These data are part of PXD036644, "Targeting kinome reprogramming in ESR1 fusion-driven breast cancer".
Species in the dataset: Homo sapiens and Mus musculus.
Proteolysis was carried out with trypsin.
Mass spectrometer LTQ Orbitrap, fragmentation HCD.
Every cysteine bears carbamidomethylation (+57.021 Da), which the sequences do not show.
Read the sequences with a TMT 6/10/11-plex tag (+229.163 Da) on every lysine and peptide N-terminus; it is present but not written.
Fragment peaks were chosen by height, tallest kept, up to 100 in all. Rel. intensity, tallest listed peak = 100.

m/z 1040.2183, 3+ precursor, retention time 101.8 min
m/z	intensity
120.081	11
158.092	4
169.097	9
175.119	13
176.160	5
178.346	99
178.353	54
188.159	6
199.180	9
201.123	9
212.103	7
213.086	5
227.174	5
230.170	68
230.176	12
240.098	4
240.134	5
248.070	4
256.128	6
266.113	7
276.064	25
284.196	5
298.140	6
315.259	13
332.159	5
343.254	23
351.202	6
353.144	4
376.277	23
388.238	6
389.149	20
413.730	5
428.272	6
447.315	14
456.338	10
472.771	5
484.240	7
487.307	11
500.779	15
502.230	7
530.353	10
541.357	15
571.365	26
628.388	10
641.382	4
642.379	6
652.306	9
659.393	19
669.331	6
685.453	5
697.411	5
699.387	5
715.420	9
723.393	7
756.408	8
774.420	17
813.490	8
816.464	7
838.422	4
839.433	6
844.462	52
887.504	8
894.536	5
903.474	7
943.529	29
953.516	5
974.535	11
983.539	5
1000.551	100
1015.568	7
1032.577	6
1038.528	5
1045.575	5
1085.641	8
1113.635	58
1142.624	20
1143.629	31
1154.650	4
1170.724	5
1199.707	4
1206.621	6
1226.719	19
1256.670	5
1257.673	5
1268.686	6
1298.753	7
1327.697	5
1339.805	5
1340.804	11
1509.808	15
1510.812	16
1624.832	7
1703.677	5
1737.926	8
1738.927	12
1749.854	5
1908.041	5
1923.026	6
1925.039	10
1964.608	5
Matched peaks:
376.277,y1 +K
447.315,y2 +A
723.393,y4 +EM(ox)
838.422,y5 +D
1038.528,y7 +SL
1206.621,y9 +PA
428.272,b2 +PT
541.357,b3 +L
628.388,b4 +S
715.420,b5 +S
844.462,b6 +E
943.529,b7 +V
1000.551,b8 +G
1113.635,b9 +I
1226.719,b10 +I
1339.805,b11 +I
530.353,y3-CH4SO
659.393,y4-CH4SO
774.420,y5-CH4SO
887.504,y6-CH4SO
974.535,y7-CH4SO
1045.575,y8-CH4SO
1142.624,y9-CH4SO
1256.670,y10-CH4SO
697.411,b5-H2O
816.464,a6
1085.641,a9
256.128,PAS internal
284.196,GII internal
389.149,ICD internal
484.240,PASLD internal
230.170,cleaved tag
1257.673,y10-CH4SO isotope
Matches:
1. PTLSSEVGIIICDIANPASLDEM(ox)AK, 99%
Mods: oxidation on M23 | Elemental formula: C129[13C]8H230N30[15N]2O45S2 | Calculated monoisotopic mass: 3117.6343 Da | Matched intensity: 46% | Bonds covered: 16 of 24 | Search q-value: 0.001 | Organism: Homo sapiens | Measured neutral mass: 3117.633 Da